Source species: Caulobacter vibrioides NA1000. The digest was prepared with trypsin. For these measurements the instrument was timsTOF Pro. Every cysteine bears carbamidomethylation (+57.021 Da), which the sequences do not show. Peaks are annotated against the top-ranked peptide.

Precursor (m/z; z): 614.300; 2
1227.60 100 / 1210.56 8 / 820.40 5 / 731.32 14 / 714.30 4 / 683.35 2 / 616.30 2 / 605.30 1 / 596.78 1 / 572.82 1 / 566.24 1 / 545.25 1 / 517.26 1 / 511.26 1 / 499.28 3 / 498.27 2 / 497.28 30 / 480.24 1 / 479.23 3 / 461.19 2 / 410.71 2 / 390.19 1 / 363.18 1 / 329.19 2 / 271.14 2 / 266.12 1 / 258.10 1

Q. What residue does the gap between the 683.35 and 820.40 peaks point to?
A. Observed difference: 137.05. Matching residue: histidine (H). Residue mass: 137.06.

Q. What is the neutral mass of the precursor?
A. A neutral mass of 1226.585 Da follows from (m/z − 1.00728) × 2.

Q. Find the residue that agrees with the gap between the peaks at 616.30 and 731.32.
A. The two peaks differ by 115.02; this matches aspartate (D), residue mass 115.03.

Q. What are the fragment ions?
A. 329.19 = y3 +PGR, 497.28 = y5 +PA, 683.35 = y7 +AD, 820.40 = y8 +H, 410.71 = y8²⁺, 479.23 = y9²⁺ +H, 271.14 = b3 +NGV, 545.25 = b5 +HH, 616.30 = b6 +A, 731.32 = b7 +D, 390.19 = b4-H2O, 714.30 = b7-NH3, 517.26 = a5, 605.30 = p-H2O²⁺, 1227.60 = p

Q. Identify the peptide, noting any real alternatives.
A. {"NGVHHADPAPGR": "99%"}

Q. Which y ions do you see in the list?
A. y3, y5, y7, y8 and y9.

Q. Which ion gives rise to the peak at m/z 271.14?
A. The m/z 271.14 peak is b3, meaning the first 3 residues (NGV), charge 1+.

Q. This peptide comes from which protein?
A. TonB-dependent receptor (CCNA_00028, A0A0H3C5S7), residues 752 to 763.